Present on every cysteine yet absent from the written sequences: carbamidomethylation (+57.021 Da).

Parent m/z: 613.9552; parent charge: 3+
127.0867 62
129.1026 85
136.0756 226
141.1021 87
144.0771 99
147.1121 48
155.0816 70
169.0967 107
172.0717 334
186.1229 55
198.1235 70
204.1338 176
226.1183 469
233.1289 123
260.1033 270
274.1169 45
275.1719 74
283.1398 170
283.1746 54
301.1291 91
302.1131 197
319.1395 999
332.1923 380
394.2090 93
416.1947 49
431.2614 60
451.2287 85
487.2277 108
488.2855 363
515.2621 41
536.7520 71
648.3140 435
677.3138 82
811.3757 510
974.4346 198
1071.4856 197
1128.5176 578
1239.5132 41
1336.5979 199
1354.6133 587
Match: NGFPAPQGPYYCGVGAGK, very strong, 99%
Mods: only the fixed ones
Intensity explained: 85%
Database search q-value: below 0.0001
Protein match: Glutamine synthetase (SMACR_06609, A0A8S8ZPY6)
Precursor neutral mass: 1838.844 Da
Stretches of unproven order: N1-G2, P6-Q7
Fragment assignments: [(127.0867, "GP-CO internal"), (129.1026, "y(1)-H2O"), (136.0756, "imm Y"), (141.1021, "PA-CO internal"), (144.0771, "a(2)"), (147.1121, "y(1)"), (155.0816, "GP internal"), (169.0967, "PA internal"), (172.0717, "b(2)"), (186.1229, "y(2)-H2O"), (198.1235, "PQ-CO internal"), (204.1338, "y(2)"), (226.1183, "PQ internal"), (275.1719, "y(3)"), (283.1398, "PQG internal"), (301.1291, "b(3)-H2O"), (302.1131, "b(3)-NH3"), (319.1395, "b(3)"), (332.1923, "y(4)"), (394.2090, "PAPQ internal"), (416.1947, "b(4)"), (431.2614, "y(5)"), (451.2287, "PAPQG internal"), (487.2277, "b(5)"), (488.2855, "y(6)"), (648.3140, "y(7)"), (677.3138, "y(13)++"), (811.3757, "y(8)"), (974.4346, "y(9)"), (1071.4856, "y(10)"), (1128.5176, "y(11)"), (1336.5979, "y(13)-NH3")]

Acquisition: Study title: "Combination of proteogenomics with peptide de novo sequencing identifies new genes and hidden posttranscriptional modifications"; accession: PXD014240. Source organism: Sordaria macrospora. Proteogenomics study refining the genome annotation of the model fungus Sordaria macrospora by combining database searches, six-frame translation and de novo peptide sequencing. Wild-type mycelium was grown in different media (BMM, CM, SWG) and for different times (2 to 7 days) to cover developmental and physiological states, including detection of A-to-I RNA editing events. Sample conditions: strain: R19027 (wild type); genotype: wild type; genome: PRJNA391581; material: mycelium; time: 7 days; medium: BMM liquid medium; method: trypsin digestion, pH 8. Enzyme: trypsin.